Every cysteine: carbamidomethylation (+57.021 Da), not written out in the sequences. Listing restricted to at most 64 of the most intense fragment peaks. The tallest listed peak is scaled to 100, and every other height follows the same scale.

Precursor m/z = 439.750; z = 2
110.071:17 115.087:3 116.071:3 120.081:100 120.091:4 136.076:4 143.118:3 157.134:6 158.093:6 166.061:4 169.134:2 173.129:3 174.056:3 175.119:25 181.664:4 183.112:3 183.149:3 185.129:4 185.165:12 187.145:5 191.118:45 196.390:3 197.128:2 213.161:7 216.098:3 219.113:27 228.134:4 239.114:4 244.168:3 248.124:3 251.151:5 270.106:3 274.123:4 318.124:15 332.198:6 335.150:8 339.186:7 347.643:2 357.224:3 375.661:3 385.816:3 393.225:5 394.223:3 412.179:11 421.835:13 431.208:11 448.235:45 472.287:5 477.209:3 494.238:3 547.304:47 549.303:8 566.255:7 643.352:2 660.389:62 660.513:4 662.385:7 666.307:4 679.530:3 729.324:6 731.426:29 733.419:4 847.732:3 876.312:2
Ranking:
* FALVLCR - 99%
Observed mass: 877.485 Da
Ion assignments: 175.119 y1, 335.150 y2, 448.235 y3, 547.304 y4, 660.389 y5, 731.426 y6, 219.113 b2, 332.198 b3, 158.093 y1-NH3, 318.124 y2-NH3, 431.208 y3-NH3, 191.118 a2, 157.134 int(AL-CO), 185.129 int(AL), 185.165 int(LV-CO), 213.161 int(LV), 274.123 int(LC), 120.081 immonium F

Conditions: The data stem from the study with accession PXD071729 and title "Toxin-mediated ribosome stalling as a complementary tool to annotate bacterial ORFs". Organism(s): Mycobacterium tuberculosis H37Rv. The proteins had been digested by trypsin. Mass spectrometer: Orbitrap Eclipse.